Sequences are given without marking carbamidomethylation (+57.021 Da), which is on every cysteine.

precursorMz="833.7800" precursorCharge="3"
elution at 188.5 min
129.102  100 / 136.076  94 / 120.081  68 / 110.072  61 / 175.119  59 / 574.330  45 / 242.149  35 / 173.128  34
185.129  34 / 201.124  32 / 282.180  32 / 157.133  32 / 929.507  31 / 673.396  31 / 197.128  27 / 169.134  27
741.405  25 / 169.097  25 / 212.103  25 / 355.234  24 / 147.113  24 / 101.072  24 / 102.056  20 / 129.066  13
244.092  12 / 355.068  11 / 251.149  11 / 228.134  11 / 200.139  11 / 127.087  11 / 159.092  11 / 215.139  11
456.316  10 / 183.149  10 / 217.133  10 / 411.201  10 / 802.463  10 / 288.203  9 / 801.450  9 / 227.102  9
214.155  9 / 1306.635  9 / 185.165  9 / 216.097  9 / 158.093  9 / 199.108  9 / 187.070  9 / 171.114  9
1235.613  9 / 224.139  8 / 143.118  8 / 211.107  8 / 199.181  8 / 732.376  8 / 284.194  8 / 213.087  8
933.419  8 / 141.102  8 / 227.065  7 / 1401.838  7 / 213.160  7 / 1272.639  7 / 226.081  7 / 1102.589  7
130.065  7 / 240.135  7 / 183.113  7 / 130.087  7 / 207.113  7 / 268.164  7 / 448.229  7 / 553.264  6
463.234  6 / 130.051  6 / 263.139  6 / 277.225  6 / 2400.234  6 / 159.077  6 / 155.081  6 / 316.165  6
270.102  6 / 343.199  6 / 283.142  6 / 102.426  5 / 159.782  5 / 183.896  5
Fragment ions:
| m/z | ion |
|---|---|
| 175.119 | y1 +R |
| 288.203 | y2 +I |
| 574.330 | y5 +SQA |
| 673.396 | y6 +V |
| 801.450 | y7 +Q |
| 929.507 | y8 +Q |
| 242.149 | b2 +QL |
| 355.234 | b3 +I |
| 158.093 | y1-NH3 |
| 224.139 | b2-H2O |
| 101.072 | a1 |
| 214.155 | a2 |
| 226.081 | int. GGE-H2O |
| 244.092 | int. GGE |
| 282.180 | int. IPA |
| 102.056 | Imm-E |
| 136.076 | Imm-Y |
Peptide: QLIPALVN(+0.98)YSQGGEVQQVSQAIR (50%); or QLIPALVNYSQ(+0.98)GGEVQQVSQAIR (30%); or QLIPALVNYSQGGEVQQVSQAIR picked at isotope +1 (5%)
Protein's organism: Homo sapiens

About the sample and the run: Species of origin: Homo sapiens. Interleukin 1-beta stimulated fibroblasts fractionated into nuclear proteins; bottom-up digestion, data-dependent LC-MS/MS on a Q Exactive Orbitrap, MaxQuant label-free quantification. The sample: material: fibroblast cells; treatment: interleukin 1-beta; extract: nuclear protein fraction; method: data-dependent LC-MS/MS, Q Exactive, label-free. The digestion used trypsin. Peptide fragmentation: HCD.